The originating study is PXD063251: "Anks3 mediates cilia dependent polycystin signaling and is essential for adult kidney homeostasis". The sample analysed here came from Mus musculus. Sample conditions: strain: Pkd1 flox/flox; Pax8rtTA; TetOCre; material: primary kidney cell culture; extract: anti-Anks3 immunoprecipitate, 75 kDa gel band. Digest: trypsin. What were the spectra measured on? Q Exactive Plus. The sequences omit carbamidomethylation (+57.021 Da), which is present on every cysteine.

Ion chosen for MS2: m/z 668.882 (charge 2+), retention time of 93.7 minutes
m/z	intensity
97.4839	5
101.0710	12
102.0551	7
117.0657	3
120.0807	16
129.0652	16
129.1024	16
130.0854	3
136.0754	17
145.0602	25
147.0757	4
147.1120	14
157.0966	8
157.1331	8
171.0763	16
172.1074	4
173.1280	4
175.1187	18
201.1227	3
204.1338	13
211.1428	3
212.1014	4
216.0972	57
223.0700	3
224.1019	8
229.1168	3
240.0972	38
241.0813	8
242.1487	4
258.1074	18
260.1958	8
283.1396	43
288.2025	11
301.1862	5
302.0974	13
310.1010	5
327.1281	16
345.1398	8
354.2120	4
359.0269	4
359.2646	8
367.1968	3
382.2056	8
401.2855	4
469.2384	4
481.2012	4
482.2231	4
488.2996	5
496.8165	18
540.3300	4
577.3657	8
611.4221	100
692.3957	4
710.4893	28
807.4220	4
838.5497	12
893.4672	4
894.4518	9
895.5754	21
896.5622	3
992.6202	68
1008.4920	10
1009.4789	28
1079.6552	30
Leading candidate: EQSPGQVPLIIR
Probability: 0.99
Molecular formula: C59H101N17O18
Matched intensity: 62%
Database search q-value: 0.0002
Protein match: Rho GTPase-activating protein SYDE1 (Syde1, Q9DBZ9)
Observed mass: 1335.749 Da
Residues whose order the peaks leave open: E1-Q2, P8-L9
Peak assignments:
611.4221 y5+
992.6202 y9+
216.0972 internal QS
283.1396 internal PGQ
240.0972 b2-H2O+
1079.6552 y10+
710.4893 y6+
895.5754 y8+
496.8165 y9++
258.1074 b2+
175.1187 y1+
327.1281 b3-H2O+
838.5497 y7+
101.0710 imm Q
288.2025 y2+
382.2056 internal PGQV
345.1398 b3+
241.0813 b2-NH3+
102.0551 a1+
488.2996 y9-NH3++
540.3300 y10++
401.2855 y3+
481.2012 b5-H2O+
211.1428 internal PL